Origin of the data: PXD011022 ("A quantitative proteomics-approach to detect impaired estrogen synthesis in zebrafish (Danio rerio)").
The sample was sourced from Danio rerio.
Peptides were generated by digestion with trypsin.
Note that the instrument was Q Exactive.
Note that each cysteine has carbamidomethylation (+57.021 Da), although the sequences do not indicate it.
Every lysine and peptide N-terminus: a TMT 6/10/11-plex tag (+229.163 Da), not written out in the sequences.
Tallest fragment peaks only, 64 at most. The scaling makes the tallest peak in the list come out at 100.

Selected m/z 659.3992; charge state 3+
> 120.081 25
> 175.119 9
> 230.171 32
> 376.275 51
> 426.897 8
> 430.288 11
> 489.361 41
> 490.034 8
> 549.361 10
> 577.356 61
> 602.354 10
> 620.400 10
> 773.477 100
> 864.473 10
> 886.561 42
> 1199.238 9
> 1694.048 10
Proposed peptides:
1. LSFPVILIDEMLK (confidence 99%)
Molecular formula: C88[13C]8H160N16[15N]2O23S
Precursor mass error: -3.8 ppm
Matched intensity: 88%
Backbone bonds with an ion: 8 of 12
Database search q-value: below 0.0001
Organism: Danio rerio
Neutral mass: 1975.176 Da
Residues the ladder does not order: L1-S2, P4-V5, D9-E10
Explained peaks: 773.477: b5+; 577.356: b3+; 376.275: y1+; 886.561: b6+; 489.361: y2+; 230.171: whole tag; 120.081: immonium F; 430.288: b2+; 549.361: a3+; 864.473: y5+; 620.400: y3+